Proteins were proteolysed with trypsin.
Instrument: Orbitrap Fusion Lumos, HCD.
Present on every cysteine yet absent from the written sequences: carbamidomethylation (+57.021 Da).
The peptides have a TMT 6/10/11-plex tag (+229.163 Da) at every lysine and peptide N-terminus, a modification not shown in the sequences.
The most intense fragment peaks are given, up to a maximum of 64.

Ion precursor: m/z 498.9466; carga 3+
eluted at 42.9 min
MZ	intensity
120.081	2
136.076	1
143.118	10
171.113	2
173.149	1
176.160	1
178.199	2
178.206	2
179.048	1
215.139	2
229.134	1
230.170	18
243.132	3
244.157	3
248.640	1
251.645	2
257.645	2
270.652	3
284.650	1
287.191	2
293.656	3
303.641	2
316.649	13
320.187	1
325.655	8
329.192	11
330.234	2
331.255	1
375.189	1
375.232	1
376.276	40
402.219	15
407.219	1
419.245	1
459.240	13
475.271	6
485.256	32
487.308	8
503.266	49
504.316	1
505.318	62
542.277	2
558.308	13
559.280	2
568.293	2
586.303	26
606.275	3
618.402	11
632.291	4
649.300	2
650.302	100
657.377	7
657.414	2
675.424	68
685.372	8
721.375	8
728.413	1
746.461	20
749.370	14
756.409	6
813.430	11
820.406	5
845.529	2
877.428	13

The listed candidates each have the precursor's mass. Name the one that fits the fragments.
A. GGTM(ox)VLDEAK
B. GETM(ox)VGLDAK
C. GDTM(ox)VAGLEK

C, which is GDTM(ox)VAGLEK. How many b and y ions does each candidate match? 2 for A, 4 for B and 13 for C.

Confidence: near certain, 99%
Labelled peaks:
mz,ion
143.12,int VA-CO
171.11,int VA
215.14,int LE-CO
230.17,cleaved tag
243.13,int LE
244.16,y2-H2O²⁺
287.19,b1
376.28,y1
402.22,b2
475.27,a3
485.26,b3-H2O
487.31,y2-H2O
503.27,b3
505.32,y2
586.30,b4-CH4SO
618.40,y3
632.29,b4-H2O
650.30,b4
657.41,y4-H2O
675.42,y4
685.37,b5-CH4SO
721.38,a5
746.46,y5
749.37,b5
756.41,b6-CH4SO
813.43,b7-CH4SO
820.41,b6
845.53,y6
877.43,b7